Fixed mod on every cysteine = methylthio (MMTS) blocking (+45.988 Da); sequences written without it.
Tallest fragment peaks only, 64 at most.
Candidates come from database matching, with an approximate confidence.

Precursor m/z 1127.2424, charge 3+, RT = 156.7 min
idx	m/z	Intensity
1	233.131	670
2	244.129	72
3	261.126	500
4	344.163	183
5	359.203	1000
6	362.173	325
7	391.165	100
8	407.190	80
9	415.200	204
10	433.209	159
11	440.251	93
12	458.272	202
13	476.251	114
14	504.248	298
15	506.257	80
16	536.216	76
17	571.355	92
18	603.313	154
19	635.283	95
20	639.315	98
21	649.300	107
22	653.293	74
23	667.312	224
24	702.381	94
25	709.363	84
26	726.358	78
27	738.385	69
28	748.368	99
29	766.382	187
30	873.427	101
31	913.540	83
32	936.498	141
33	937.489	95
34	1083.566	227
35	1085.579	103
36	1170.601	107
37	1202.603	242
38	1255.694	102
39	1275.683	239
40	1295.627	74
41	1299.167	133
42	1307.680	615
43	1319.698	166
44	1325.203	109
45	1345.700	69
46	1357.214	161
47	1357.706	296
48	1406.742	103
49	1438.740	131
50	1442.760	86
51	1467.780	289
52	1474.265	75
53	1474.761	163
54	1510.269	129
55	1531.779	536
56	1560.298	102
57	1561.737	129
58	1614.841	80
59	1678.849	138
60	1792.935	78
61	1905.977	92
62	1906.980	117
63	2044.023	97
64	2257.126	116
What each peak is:
mz,ion
233.131,a2
244.129,int TAA
261.126,b2
344.163,b3-H2O
359.203,y3
362.173,b3
407.190,int TAAY
415.200,b4-H2O
433.209,b4
440.251,b5-CH4SO
458.272,y4
476.251,a5
504.248,b5
571.355,y5
603.313,b6-CH4SO
639.315,a6
649.300,b6-H2O
667.312,b6
702.381,b7-CH4SO
709.363,y13-NH3++
726.358,int PTYHNL
738.385,a7
748.368,b7-H2O
766.382,b7
913.540,y8
1170.601,y21-CH4SO++
1202.603,y21++
1255.694,y12-CH4SO
1299.167,y23-NH3++
1307.680,y23++
1319.698,y12
1325.203,y24-CH4SO++
1357.214,y24++
1357.706,y24++ M+1
1406.742,y25-CH4SO++
1438.740,y25++
1467.780,y14-CH4SO
1474.265,y26++
1474.761,b13
1531.779,y14
1560.298,y28++
1614.841,y15-CH4SO
1678.849,y15
1905.977,y17
1906.980,y17 M+1
Best candidate: M(+15.99)ITAAYVPLPTYHNLFPDSM(+15.99)TATQLLVPSR [confident]
Formula: C153H239N37O45S2
Theoretical neutral mass: 3378.6992 Da
Share of listed intensity explained: 81%
Bonds covered: 15 of 29
Protein's organism: Homo sapiens

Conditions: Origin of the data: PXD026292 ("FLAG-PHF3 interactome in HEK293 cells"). Sample source (organism): Homo sapiens. Recorded for this sample: strain: HEK293T; material: cells (anti-FLAG immunoprecipitate); time: 48 h after transfection; extract: glycine eluate, trypsin digest. Cleaved with trypsin. How were the spectra acquired? On Q Exactive, using HCD.